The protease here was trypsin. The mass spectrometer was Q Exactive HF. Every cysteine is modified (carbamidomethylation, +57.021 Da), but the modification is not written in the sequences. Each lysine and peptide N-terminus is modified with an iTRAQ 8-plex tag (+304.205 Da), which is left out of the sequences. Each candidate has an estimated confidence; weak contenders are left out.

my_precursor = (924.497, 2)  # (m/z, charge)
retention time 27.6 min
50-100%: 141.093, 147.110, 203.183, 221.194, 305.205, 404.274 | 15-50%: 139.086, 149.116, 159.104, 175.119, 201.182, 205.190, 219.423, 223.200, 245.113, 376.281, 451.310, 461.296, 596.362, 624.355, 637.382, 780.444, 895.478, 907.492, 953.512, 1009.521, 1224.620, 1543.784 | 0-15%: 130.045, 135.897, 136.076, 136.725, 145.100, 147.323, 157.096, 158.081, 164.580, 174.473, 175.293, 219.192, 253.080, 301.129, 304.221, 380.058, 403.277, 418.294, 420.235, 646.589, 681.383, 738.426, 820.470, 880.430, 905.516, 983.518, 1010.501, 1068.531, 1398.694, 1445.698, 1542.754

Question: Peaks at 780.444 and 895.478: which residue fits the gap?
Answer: The residue matching the gap of 115.034 is aspartate (D), residue mass 115.027.

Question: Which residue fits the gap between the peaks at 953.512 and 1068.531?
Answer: The residue matching the gap of 115.019 is aspartate (D), residue mass 115.027.

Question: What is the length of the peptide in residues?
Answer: 12 amino acid residues.

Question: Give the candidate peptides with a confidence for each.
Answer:
* VGYGVDNTTGEK 99%

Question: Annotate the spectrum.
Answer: {"451.310": "y1", "637.382": "y3", "738.426": "y4", "953.512": "y6", "1068.531": "y7", "1224.620": "y9", "404.274": "b1", "461.296": "b2", "624.355": "b3", "681.383": "b4", "780.444": "b5", "895.478": "b6", "1009.521": "b7", "376.281": "a1", "596.362": "a3", "136.076": "Y immonium"}

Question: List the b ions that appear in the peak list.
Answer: b1, b2, b3, b4, b5, b6 and b7.

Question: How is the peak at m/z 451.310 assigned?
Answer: The identity of the m/z 451.310 peak is y1: the last residue (K), charge 1+.

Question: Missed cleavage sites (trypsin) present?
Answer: No site was missed.